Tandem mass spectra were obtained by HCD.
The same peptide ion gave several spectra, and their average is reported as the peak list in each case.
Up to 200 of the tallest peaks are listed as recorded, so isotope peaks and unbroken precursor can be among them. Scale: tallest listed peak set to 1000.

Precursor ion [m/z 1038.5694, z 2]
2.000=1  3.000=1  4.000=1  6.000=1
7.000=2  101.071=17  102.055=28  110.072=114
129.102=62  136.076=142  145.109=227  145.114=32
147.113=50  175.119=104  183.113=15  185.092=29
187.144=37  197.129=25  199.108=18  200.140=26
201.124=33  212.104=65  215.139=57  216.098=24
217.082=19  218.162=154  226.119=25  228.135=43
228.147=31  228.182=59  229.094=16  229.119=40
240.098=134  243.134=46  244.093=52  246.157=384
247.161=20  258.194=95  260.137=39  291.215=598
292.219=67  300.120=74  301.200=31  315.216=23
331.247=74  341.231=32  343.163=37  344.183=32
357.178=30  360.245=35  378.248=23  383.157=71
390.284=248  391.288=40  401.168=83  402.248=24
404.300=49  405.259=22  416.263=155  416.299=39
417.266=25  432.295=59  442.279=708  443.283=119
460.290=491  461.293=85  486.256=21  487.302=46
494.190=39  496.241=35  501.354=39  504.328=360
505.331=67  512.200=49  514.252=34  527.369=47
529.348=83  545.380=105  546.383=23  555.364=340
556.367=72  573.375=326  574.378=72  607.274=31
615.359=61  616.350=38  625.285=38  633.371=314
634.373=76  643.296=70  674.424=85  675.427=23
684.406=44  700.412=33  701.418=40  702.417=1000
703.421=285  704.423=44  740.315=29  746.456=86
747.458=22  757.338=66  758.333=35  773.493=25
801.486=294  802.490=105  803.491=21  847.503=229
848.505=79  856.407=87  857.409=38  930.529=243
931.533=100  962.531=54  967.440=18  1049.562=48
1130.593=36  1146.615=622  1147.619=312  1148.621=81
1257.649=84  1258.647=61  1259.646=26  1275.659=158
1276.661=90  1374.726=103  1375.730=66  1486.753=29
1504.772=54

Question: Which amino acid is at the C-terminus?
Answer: K (lysine).

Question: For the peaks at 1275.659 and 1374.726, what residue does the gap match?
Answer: The gap is 99.067, which matches valine (V), residue mass 99.068.

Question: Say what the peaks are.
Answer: y1 +K[+144.1021] at 291.215 | y2 +V at 390.284 | y3 +N at 504.328 | y4 +E at 633.371 | y5 +I at 746.456 | y6 +T at 847.503 | y7 +D at 962.531 | y8 +S at 1049.562 | y9 +P at 1146.615 | y10 +E at 1275.659 | y11 +V at 1374.726 | b1 +[+144.1021]-T at 246.157 | b3 +IT at 460.290 | b4 +L at 573.375 | b5 +E at 702.417 | b6 +V at 801.486 | b7 +E at 930.529 | y3-NH3 at 487.302 | y4-H2O at 615.359 | y4-NH3 at 616.350 | y10-H2O at 1257.649 | y12-NH3 at 1486.753 | b2-H2O at 341.231 | b3-H2O at 442.279 | b4-H2O at 555.364 | b5-H2O at 684.406 | a1 at 218.162 | a2 at 331.247 | a3 at 432.295 | a4 at 545.380 | a5 at 674.424 | a6 at 773.493 | internal-PS at 185.092 | internal-IT-CO at 187.144 | internal-IT-H2O at 197.129 | internal-EV-CO at 201.124 | internal-IT at 215.139 | internal-EN-CO at 216.098 | internal-DT at 217.082 | internal-EV at 229.119 | internal-LE at 243.134 | internal-EN at 244.093 | internal-PSD at 300.120 | internal-ENV at 343.163 | internal-TLE at 344.183 | internal-IEN at 357.178 | internal-PSDT at 401.168 | internal-PSDTI at 514.252 | internal-PSDTIE at 643.296 | imm. E at 102.055 | cleaved tag at 145.109 | b1 isotope at 247.161 | y1 isotope at 292.219 | y2 isotope at 391.288 | b3-H2O isotope at 443.283 | b3 isotope at 461.293 | y3 isotope at 505.331 | a4 isotope at 546.383 | b4-H2O isotope at 556.367 | b4 isotope at 574.378 | y4 isotope at 634.373 | a5 isotope at 675.427 | b5 isotope at 703.421 | b5 2nd isotope at 704.423 | y5 isotope at 747.458 | b6 isotope at 802.490 | b6 2nd isotope at 803.491 | y6 isotope at 848.505 | b7 isotope at 931.533 | y9 isotope at 1147.619 | y9 2nd isotope at 1148.621 | y10-H2O isotope at 1258.647 | y10-H2O 2nd isotope at 1259.646 | y10 isotope at 1276.661 | y11 isotope at 1375.730

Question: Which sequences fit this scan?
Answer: [+144.1021]-TITLEVEPSDTIENVK[+144.1021]
Estimated probability: 99%